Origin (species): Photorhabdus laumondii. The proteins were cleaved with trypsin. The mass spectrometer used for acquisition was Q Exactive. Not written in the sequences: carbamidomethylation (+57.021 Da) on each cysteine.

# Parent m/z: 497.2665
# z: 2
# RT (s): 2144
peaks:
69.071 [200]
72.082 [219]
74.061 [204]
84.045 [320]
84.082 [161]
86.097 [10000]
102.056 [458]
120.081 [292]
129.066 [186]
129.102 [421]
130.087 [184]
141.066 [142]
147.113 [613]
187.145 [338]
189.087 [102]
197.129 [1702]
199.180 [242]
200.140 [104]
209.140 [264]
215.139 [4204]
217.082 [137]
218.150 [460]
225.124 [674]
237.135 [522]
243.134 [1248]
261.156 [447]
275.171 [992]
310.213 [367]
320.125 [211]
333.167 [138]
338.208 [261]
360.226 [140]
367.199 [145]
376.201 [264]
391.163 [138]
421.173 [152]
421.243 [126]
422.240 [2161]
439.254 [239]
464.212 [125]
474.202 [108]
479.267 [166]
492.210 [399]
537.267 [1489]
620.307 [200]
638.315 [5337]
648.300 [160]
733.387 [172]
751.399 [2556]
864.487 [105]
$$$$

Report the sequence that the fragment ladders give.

The precursor at m/z 497.2665 with charge 2+ has a neutral mass of 992.518 Da.

y ions read from the C-terminal end; the starting point is water plus a proton (19.018):
y1 147.113: +128.095 = K
y2 218.150: +71.037 = A
y3 275.171: +57.021 = G
y4 422.240: +147.069 = F
y5 537.267: +115.027 = D
y6 638.315: +101.048 = T
y7 751.399: +113.084 = L/I
y8 864.487: +113.088 = L/I
Step from the final y ion to the whole peptide (MH+): 129.04 = E

The peptide ELITDFGAK is the match, with a theoretical mass of 992.518 Da. The masses do not tell L from I, so that choice is not read from the ladders.

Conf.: very high, 99%
Identified fragments:
86.10 → Imm-L/I
638.32 → y_6
215.14 → a_2
751.40 → y_7
422.24 → y_4
537.27 → y_5
243.13 → b_2
275.17 → y_3
225.12 → b_2-18
147.11 → y_1
218.15 → y_2
102.06 → a_1
129.10 → y_1-18
84.05 → Imm-E-18
120.08 → Imm-F
376.20 → y_7^2
338.21 → b_3-18
439.25 → b_4-18
320.13 → internal-DFG
74.06 → Imm-T
620.31 → y_6-18
129.07 → internal-GA
130.09 → y_1-17
733.39 → y_7-18
84.08 → Imm-K-17
421.17 → internal-TDFG
367.20 → y_7-18^2
391.16 → internal-DFGA
217.08 → internal-TD
864.49 → y_8
200.14 → y_2-18
189.09 → internal-TD-28